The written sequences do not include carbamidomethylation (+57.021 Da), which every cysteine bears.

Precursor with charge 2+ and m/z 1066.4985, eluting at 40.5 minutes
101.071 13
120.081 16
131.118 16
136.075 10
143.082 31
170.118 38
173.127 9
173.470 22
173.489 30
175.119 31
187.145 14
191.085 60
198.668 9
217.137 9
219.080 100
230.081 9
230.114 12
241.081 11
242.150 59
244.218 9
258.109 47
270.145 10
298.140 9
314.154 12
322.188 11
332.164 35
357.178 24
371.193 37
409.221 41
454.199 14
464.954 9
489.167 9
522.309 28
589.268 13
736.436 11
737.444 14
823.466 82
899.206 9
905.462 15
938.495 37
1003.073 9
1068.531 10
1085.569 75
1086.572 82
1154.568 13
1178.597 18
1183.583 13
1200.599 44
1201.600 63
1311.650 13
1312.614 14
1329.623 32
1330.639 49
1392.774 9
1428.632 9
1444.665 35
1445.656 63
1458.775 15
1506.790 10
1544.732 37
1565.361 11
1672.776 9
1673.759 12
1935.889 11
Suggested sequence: SMIQEVDEDFDSK(+86.04)LSFR
Est. probability: 90%
Elemental formula: C92H142N22O34S
Monoisotopic mass: 2130.9780 Da
Share of listed intensity explained: 63%
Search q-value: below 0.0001
Organism: Mus musculus
Measured neutral mass: 2130.982 Da
Order taken from the database: S1-M2
Peak identities: 219.080 [b2]; 1086.572 [y8 iso1]; 823.466 [y6]; 1085.569 [y8]; 1201.600 [y9 iso1]; 191.085 [a2]; 242.150 [internal-IQ]; 258.109 [internal-QE]; 1200.599 [y9]; 409.221 [y3]; 938.495 [y7]; 371.193 [internal-IQE]; 332.164 [b3]; 1444.665 [y11]; 1329.623 [y10]; 175.119 [y1]; 522.309 [y4]; 357.178 [internal-QEV]; 120.081 [imm. F]; 1312.614 [y10-NH3]; 589.268 [b5]; 101.071 [imm. Q]; 314.154 [b3-H2O]; 230.114 [internal-QE-CO]; 322.188 [y2]; 736.436 [y5]; 1068.531 [y8-NH3]; 1672.776 [y13]

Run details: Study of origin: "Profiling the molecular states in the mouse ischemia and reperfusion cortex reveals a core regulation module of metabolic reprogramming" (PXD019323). Species of origin: Mus musculus. The protein sample was treated with trypsin for digestion. The spectra come from Q Exactive Plus, and fragmentation was by HCD.